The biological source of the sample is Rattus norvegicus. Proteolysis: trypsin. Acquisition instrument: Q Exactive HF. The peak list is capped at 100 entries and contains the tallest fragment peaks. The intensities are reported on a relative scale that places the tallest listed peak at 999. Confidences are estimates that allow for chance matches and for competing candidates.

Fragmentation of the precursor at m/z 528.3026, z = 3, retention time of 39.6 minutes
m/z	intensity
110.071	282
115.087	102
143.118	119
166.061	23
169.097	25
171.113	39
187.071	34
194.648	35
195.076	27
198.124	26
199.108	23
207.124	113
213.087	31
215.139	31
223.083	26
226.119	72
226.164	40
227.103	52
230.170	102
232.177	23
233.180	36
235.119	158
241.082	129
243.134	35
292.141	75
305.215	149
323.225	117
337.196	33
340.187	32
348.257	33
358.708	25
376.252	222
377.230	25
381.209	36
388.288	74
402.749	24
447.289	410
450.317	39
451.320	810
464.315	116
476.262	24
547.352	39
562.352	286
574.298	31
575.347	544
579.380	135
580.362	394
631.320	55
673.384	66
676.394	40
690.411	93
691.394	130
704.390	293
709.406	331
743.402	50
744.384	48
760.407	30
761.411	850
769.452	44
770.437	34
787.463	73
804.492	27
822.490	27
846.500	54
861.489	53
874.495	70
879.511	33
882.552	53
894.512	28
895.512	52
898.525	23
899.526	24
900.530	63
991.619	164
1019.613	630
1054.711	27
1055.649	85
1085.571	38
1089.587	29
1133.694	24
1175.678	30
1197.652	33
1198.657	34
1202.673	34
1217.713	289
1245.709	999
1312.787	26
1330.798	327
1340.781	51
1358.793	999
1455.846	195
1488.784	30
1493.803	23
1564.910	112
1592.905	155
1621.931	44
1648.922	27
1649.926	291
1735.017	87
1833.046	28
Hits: {"(tmtpro)-AAQEGLEEK(tmtpro)": "99%"}
Modifications: a TMTpro tag on the N-terminus and a TMTpro tag on K9
Elemental formula: C56[13C]14H117N13[15N]4O23
Error: +0.0 ppm
Explained intensity: 38%
Backbone bonds with an ion: 8 of 8
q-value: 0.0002
Observed mass: 1581.886 Da
Explained peaks: 226.164: y1(2+) | 305.215: cleaved tag | 348.257: a1 | 376.252: b1 | 447.289: b2 | 451.320: y1 | 547.352: a3 | 562.352: y2-H2O | 575.347: b3 | 580.362: y2 | 676.394: a4 | 691.394: y3-H2O | 704.390: b4 | 709.406: y3 | 743.402: b5-H2O | 744.384: b5-NH3 | 761.411: b5 | 822.490: y4 | 846.500: a6 | 874.495: b6 | 879.511: y5